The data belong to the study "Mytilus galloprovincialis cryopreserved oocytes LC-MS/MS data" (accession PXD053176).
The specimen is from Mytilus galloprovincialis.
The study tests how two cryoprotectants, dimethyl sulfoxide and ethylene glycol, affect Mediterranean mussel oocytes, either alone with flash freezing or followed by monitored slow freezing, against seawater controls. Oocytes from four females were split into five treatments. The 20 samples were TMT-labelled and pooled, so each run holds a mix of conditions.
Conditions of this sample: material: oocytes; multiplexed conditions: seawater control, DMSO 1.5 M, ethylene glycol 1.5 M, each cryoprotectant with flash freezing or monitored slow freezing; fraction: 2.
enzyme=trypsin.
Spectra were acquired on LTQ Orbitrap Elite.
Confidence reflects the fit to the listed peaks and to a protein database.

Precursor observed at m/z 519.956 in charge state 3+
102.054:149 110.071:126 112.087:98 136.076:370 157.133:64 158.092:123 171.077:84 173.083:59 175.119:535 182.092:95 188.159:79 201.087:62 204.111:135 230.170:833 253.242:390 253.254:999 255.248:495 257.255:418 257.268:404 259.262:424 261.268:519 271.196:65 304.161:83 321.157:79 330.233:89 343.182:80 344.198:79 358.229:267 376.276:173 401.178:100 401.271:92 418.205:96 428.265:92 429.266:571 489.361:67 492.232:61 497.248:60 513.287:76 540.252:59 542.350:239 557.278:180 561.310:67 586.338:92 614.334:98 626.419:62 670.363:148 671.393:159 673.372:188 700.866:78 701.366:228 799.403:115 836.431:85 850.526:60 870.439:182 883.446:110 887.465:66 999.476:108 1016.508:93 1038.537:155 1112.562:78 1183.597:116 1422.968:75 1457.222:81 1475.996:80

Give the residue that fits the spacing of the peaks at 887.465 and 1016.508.
Spacing 129.043 -> glutamate (E), residue mass 129.043.

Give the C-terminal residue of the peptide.
Arginine [R].

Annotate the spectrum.
175.119  y1
304.161  y2
418.205  y3
344.198  y5 2+
887.465  y7
1016.508  y8
358.229  b1
429.266  b2
542.350  b3
671.393  b4
158.092  y1-NH3
401.178  y3-NH3
557.278  y4-NH3
670.363  y5-NH3
799.403  y6-NH3
870.439  y7-NH3
999.476  y8-NH3
1112.562  y9-NH3
1183.597  y10-NH3
330.233  a1
401.271  a2
102.054  immonium E
112.087  immonium R-NH3
230.170  cleaved tag

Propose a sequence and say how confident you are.
(+229.16)-QAIEAEIRNER
Probability: 99%
Competing matches: n/a

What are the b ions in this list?
b1, b2, b3 and b4.

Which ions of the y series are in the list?
y1, y2, y3, y5, y7 and y8.